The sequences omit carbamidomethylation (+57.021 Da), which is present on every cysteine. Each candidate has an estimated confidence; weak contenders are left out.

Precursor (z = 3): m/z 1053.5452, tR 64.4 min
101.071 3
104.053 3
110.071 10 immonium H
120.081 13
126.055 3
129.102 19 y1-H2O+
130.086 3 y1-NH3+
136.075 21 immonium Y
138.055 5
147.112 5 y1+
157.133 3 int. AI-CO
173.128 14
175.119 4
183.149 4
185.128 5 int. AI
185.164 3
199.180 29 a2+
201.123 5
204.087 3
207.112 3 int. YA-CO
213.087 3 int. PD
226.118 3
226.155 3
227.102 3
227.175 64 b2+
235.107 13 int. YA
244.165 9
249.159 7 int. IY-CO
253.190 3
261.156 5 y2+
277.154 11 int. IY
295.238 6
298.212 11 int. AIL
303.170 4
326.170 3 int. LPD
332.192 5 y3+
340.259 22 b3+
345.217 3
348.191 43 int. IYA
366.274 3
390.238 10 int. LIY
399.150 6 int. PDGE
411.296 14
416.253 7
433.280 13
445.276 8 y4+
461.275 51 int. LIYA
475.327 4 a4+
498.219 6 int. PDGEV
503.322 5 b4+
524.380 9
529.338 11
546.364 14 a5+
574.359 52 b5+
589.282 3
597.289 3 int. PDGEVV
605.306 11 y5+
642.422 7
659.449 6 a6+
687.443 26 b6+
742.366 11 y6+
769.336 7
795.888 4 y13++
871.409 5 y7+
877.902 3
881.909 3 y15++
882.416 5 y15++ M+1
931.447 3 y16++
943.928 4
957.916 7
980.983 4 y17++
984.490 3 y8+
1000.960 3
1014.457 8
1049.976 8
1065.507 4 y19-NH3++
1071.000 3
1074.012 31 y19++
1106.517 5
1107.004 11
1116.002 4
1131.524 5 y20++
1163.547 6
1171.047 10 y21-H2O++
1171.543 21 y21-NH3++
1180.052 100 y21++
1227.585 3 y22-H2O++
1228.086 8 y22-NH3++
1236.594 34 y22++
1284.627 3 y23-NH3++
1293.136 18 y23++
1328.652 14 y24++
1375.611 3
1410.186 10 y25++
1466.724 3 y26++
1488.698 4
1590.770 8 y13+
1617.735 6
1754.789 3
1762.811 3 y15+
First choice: LLIYAILPDGEVVGDSARYEIEHCLANK
Confidence: firm
Error: +0.6 ppm | Protein's organism: Bos taurus | Neutral mass: 3157.614 Da | Order not shown by the fragments: G10-E11, G14-D15, S16-E20

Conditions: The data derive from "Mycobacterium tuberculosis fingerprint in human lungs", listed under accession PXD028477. Species in the dataset: Homo sapiens and Mycobacterium tuberculosis H37Rv. Cleaved with trypsin. Recorded on Q Exactive HF-X.